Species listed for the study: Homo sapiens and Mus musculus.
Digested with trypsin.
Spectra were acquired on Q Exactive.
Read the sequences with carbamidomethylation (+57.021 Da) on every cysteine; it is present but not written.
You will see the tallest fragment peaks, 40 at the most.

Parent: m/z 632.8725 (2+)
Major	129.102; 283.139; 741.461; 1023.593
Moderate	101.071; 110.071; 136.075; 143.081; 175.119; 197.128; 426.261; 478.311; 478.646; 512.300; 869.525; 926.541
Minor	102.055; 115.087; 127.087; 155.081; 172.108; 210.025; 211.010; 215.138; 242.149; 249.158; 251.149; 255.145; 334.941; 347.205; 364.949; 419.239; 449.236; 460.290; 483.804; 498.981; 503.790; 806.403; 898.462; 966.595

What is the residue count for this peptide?
Its length is 13 residues.

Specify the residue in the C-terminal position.
R, arginine.

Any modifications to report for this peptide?
No modifications to list.

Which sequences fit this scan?
AAVPGQPLALTAR
P(correct): 99%
Other possibilities: -

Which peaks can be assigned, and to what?
101.071 immonium Q, 115.087 a2, 127.087 PG-CO internal, 143.081 b2, 155.081 PG internal, 175.119 y1, 197.128 VP internal, 215.138 LT internal, 242.149 b3, 283.139 PGQ internal, 347.205 y3, 426.261 y8-H2O++, 460.290 y4, 503.790 y10-NH3++, 512.300 y10++, 741.461 y7, 869.525 y8, 926.541 y9, 1023.593 y10

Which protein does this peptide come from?
DNA polymerase subunit gamma-1 (POLG, P54098, Homo sapiens), residues 710 to 722.

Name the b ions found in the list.
b2 and b3.

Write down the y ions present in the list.
y1, y3, y4, y7, y8, y9 and y10.